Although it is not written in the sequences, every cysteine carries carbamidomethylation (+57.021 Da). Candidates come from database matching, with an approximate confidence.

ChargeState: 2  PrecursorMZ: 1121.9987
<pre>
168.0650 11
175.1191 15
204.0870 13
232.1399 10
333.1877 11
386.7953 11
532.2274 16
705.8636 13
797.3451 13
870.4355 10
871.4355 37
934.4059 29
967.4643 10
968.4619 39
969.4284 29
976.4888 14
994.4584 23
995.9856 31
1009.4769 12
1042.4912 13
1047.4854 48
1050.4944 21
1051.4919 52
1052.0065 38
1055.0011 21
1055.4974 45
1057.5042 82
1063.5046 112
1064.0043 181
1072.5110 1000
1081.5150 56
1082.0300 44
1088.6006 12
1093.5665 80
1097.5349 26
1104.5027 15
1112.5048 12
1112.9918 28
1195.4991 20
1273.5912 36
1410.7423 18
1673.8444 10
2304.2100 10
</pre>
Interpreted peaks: none made
Best hit: no reliable match

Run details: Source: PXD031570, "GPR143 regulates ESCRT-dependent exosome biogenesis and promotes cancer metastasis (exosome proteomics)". Source organism: Homo sapiens. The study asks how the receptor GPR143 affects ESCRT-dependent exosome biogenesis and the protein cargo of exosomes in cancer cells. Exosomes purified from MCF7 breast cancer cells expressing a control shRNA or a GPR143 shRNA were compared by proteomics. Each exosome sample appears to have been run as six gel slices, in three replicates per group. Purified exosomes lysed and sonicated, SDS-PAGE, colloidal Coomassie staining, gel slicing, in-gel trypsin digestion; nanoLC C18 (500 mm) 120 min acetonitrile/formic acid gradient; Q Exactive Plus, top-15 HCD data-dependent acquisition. Sample details: strain: MCF7; material: exosomes.